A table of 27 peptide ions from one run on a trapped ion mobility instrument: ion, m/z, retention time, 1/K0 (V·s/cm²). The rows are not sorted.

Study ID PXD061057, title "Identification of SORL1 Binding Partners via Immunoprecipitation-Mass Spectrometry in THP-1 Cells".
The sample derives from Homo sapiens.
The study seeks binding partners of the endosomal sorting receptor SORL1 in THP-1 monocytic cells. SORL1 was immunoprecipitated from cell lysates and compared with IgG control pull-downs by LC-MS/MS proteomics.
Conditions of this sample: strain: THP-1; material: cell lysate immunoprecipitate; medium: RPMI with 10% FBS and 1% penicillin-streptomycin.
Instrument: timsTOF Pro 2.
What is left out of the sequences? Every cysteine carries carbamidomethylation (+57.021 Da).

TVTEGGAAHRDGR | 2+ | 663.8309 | 1.0 min | 0.944
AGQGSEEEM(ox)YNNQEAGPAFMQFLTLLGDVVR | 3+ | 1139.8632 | 71.2 min | 1.139
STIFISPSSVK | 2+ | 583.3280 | 39.7 min | 0.883
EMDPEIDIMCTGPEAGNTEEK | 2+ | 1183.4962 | 50.5 min | 1.195
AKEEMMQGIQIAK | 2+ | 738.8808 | 31.8 min | 0.971
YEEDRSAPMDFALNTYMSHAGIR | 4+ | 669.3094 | 54.8 min | 0.894
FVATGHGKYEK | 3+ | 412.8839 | 10.5 min | 0.734
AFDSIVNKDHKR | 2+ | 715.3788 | 14.7 min | 1.020
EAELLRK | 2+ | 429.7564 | 12.8 min | 0.776
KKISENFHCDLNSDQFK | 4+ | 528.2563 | 27.3 min | 0.802
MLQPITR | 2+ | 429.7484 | 25.2 min | 0.775
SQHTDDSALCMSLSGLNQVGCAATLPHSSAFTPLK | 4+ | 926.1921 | 60.3 min | 1.097
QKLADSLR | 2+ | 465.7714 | 15.1 min | 0.814
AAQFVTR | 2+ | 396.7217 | 15.8 min | 0.736
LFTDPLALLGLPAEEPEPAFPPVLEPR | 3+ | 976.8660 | 70.6 min | 1.029
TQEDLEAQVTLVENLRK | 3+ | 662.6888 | 49.3 min | 0.928
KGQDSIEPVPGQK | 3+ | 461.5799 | 17.9 min | 0.745
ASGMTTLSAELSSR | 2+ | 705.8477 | 39.8 min | 0.981
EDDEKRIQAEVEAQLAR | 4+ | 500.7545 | 44.6 min | 0.749
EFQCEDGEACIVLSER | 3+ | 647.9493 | 44.7 min | 0.910
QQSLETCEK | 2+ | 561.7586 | 12.7 min | 0.855
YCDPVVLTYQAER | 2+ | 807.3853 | 44.1 min | 1.022
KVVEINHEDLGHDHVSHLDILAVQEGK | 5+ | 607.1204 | 38.4 min | 0.912
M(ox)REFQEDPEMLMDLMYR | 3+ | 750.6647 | 62.8 min | 0.887
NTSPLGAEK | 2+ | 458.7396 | 14.2 min | 0.764
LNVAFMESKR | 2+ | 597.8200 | 31.8 min | 0.935
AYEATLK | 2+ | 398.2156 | 16.9 min | 0.741